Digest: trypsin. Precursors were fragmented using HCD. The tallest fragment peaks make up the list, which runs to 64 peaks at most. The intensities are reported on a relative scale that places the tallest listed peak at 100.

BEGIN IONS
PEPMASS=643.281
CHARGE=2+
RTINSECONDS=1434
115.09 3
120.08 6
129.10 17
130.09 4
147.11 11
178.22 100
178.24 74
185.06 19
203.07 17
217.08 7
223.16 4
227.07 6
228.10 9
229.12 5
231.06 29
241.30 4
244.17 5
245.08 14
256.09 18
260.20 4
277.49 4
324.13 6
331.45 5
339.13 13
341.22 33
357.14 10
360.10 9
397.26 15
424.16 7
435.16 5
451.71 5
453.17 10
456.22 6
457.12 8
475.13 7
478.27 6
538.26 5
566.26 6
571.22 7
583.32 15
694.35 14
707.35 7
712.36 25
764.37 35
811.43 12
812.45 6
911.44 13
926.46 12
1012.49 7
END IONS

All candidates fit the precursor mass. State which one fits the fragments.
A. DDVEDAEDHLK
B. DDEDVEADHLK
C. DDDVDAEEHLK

B, DDEDVEADHLK. Match counts for b and y ions: 5 for A, 10 for B and 4 for C.

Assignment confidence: secure, 99%
Identified fragments: b2 231.06 | y6 712.36 | a2 203.07 | y1-18 129.10 | y3 397.26 | y5 583.32 | y6-18 694.35 | y8 926.46 | y7 811.43 | y1 147.11 | internal EADH 453.17 | b3 360.10 | b4-18 457.12 | b4 475.13 | internal ADH 324.13 | y1-17 130.09 | y2 260.20